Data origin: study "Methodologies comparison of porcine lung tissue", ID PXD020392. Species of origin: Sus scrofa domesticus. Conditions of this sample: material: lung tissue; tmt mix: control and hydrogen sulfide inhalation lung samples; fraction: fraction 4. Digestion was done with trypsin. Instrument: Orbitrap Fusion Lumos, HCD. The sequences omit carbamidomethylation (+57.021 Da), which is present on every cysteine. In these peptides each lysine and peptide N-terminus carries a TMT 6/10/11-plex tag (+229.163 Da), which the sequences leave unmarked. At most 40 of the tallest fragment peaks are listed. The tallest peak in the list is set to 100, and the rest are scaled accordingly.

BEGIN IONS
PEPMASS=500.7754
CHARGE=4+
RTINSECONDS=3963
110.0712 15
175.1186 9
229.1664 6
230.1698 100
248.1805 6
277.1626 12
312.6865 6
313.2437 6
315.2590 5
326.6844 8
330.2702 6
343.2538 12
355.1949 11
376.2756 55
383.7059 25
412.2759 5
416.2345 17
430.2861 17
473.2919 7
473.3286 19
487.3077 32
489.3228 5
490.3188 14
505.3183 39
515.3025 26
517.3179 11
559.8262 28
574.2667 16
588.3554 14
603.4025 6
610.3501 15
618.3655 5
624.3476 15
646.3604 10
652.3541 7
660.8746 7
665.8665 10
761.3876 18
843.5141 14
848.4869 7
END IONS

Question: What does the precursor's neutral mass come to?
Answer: Using (m/z − 1.00728) × 4, the mass is 1999.072 Da.

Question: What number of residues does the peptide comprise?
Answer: A total of 11 residues.

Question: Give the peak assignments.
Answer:
- y1 +K, 376.2756
- y2 +E, 505.3183
- y3 +M(ox), 652.3541
- y3++, 326.6844
- b1 +L, 343.2538
- b2 +S, 430.2861
- b3 +S, 517.3179
- b4 +E, 646.3604
- b5 +D, 761.3876
- b6++ +K, 559.8262
- b7++ +E, 624.3476
- y2-H2O, 487.3077
- y3-CH4SO, 588.3554
- b2-H2O, 412.2759
- b8-H2O++, 665.8665
- a1, 315.2590
- a3, 489.3228
- a4, 618.3655
- int. DK, 473.2919
- whole tag, 230.1698

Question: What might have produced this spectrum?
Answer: LSSEDKETM(ox)EK - 0.99

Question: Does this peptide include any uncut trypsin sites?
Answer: Count: 1. Location: after K6.

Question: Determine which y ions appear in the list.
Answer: y1, y2 and y3.